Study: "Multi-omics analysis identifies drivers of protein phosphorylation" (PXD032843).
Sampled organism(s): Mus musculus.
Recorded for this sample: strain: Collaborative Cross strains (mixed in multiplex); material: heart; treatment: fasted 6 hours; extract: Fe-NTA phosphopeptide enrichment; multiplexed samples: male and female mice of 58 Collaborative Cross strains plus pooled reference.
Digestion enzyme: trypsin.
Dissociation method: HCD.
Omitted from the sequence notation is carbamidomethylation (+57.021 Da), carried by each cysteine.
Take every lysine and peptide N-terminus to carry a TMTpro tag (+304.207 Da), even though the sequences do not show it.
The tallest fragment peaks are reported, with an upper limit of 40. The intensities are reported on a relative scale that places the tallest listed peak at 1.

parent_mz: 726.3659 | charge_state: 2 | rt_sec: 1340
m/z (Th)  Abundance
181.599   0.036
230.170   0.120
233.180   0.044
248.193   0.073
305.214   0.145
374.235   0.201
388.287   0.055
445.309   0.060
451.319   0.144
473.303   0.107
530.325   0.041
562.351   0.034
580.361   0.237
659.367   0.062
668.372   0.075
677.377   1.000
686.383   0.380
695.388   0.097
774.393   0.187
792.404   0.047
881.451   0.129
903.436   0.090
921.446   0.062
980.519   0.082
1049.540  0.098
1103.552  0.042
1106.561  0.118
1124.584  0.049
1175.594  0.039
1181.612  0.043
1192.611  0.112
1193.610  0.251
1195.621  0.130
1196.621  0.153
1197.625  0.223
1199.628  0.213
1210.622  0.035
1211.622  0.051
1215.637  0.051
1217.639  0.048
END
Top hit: S(+79.97)VGEDEK (high)
Theoretical neutral mass: 1450.7202 Da
Precursor error: -2.0 ppm
Backbone bonds with an ion: 5 of 6
Species: Mus musculus
Precursor neutral mass: 1450.717 Da
Residues whose order the peaks leave open: G3-E4
Fragment assignments:
m/z 451.319: y1
m/z 580.361: y2
m/z 695.388: y3
m/z 881.451: y5
m/z 980.519: y6
m/z 562.351: y2-H2O
m/z 473.303: b2-H3PO4
m/z 530.325: b3-H3PO4
m/z 659.367: b4-H3PO4
m/z 774.393: b5-H3PO4
m/z 903.436: b6-H3PO4
m/z 677.377: parent-H3PO4++
m/z 305.214: intact tag